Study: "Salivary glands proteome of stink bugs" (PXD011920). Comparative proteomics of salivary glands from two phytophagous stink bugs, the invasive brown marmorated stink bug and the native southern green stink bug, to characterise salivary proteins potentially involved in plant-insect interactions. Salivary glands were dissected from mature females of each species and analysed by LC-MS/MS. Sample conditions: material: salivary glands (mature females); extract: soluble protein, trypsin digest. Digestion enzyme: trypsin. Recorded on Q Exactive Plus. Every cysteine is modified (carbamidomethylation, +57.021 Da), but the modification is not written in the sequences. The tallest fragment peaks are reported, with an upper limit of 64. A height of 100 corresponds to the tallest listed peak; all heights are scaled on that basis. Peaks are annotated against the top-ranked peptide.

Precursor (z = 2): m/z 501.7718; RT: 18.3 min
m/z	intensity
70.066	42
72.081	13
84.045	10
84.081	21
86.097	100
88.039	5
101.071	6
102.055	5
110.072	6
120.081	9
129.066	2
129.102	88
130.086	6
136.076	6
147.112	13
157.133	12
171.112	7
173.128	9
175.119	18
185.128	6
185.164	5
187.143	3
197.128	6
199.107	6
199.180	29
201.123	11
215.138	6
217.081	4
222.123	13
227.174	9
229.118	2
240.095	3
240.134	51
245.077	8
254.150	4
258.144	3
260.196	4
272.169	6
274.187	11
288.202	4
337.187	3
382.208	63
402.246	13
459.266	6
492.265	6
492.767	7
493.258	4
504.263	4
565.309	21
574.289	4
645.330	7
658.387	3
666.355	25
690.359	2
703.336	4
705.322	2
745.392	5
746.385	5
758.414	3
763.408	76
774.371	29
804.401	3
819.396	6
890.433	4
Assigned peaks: 175.119: y1, 288.202: y2, 402.246: y3, 565.309: y4, 666.355: y5, 763.408: y6, 382.208: y6^2, 240.134: b2, 337.187: b3, 745.392: y6-H2O, 746.385: y6-NH3, 222.123: b2-H2O, 84.045: a1, 492.767: prec-H2O^2, 493.258: prec-NH3^2, 171.112: int PT-CO, 199.107: int PT, 70.066: immonium P, 84.081: immonium K-NH3, 86.097: immonium L/I, 101.071: immonium Q, 136.076: immonium Y
Match: (-17.03)-QKPTYNIR
Certainty: 0.99
Modified residues: cyclisation to pyroglutamate on the N-terminus
Molecular formula: C45H71N13O13
Calculated monoisotopic mass: 1001.5294 Da
Mass error: -0.4 ppm
Explained intensity: 58%
Bond coverage: 6 of 7
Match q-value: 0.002
Neutral mass: 1001.529 Da
Likely interfering peptide: LIAEDVQGR (2+, m/z 500.77): 227.174: b2, 459.266: y4, 574.289: y5, 703.336: y6, 774.371: y7